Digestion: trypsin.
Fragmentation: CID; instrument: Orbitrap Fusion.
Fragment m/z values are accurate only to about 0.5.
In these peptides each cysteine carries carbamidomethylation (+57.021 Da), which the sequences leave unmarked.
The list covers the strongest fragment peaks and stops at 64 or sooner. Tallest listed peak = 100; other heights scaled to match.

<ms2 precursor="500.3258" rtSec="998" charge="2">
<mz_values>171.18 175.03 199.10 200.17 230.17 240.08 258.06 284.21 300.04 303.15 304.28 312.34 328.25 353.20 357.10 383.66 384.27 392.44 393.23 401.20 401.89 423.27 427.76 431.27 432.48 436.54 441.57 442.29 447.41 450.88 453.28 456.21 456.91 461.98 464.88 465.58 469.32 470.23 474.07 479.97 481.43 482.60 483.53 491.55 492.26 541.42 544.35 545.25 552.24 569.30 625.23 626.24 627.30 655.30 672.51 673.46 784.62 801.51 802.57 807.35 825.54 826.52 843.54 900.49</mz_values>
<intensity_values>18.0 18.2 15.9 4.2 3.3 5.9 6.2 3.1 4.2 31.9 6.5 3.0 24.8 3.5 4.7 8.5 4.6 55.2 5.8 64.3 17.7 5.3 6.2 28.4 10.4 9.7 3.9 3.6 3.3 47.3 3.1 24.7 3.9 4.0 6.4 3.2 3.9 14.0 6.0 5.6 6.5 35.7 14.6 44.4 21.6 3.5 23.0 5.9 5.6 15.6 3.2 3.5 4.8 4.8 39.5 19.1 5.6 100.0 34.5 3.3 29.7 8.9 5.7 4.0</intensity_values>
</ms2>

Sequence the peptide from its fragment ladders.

With m/z 500.3258 and charge 2+, the precursor has a neutral mass of 998.637 Da.

From a start of water plus a proton (19.018), the y ions read from the C-terminal end:
y1 175.03: +156.01 = R
y2 303.15: +128.12 = K/Q
y3 431.27: +128.12 = K/Q
y4 544.35: +113.08 = L/I
y5 672.51: +128.16 = K/Q
y6 801.51: +129.00 = E
y7 900.49: +98.98 = V
Going from the last y ion to the whole peptide (MH+): 99.15 = V

b series, reading in from the N-terminus, initial value a proton (1.007):
b2 199.10: +198.09 = a gap consistent with P + T, or V + V
b3 328.25: +129.15 = E
b4 456.21: +127.96 = K/Q
b5 569.30: +113.09 = L/I
b7 825.54: +256.24 = a gap consistent with K/Q + K/Q
MH+ minus water minus the last b ion: 156.09 = R

So the match is VVEQIKKR, and its mass works out to 998.624 Da. Note that the steps do not separate L from I or K from Q.

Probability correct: 99%
Ion assignments:
171.18  a(2)
175.03  y(1)
199.10  b(2)
303.15  y(2)
328.25  b(3)
401.20  y(6)++
431.27  y(3)
450.88  y(7)++
456.21  b(4)
491.55  precursor-H2O++
492.26  precursor-NH3++
544.35  y(4)
545.25  y(4) isotope
552.24  b(5)-NH3
569.30  b(5)
655.30  y(5)-NH3
672.51  y(5)
673.46  y(5) isotope
801.51  y(6)
802.57  y(6) isotope
825.54  b(7)
826.52  b(7) isotope
900.49  y(7)